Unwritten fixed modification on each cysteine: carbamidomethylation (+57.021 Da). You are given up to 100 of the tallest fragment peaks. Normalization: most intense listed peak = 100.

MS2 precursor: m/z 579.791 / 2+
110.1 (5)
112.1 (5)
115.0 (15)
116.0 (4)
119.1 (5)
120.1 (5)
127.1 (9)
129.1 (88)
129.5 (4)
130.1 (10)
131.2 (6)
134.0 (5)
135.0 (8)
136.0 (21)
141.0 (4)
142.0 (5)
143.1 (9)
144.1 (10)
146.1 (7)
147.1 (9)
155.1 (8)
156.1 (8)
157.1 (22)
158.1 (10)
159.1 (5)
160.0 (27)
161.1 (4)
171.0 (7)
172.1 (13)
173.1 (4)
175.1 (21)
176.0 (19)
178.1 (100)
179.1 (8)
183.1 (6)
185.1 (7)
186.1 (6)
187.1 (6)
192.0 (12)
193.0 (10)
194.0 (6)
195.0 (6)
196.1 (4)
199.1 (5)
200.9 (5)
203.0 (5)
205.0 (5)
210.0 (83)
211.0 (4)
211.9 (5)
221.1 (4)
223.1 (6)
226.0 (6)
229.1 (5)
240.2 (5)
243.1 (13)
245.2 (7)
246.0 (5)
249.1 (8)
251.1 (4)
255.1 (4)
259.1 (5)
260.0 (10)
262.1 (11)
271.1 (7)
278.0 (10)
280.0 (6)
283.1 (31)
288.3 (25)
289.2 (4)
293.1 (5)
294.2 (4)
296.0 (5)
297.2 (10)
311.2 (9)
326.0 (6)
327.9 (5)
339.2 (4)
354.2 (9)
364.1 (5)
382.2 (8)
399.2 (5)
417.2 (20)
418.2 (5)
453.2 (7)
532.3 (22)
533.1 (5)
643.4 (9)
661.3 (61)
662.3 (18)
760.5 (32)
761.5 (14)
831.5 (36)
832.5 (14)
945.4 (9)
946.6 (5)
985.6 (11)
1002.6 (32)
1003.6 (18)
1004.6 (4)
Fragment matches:
* 175.1 = y_1
* 288.3 = y_2
* 417.2 = y_3
* 532.3 = y_4
* 661.3 = y_5
* 760.5 = y_6
* 831.5 = y_7
* 945.4 = y_8
* 1002.6 = y_9
* 157.1 = b_2
* 643.4 = y_5-H2O
* 311.2 = b_4-NH3
* 382.2 = b_5-NH3
* 129.1 = a_2
* 418.2 = y_3 M+1
* 662.3 = y_5 M+1
* 761.5 = y_6 M+1
* 832.5 = y_7 M+1
* 946.6 = y_8 M+1
* 1003.6 = y_9 M+1
Proposed sequence: GVGNAVEDELR
Match probability: 0.99
Intensity explained: 38%
Bonds covered: 9 of 10
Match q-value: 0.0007
Precursor neutral mass: 1157.567 Da
Cleavage: one end was not made by the enzyme
Residues whose order the peaks leave open: G1-V2

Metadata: Proteolytic enzyme: trypsin. Spectra were acquired by HCD fragmentation. Expect fragment mass errors of up to 0.5 m/z.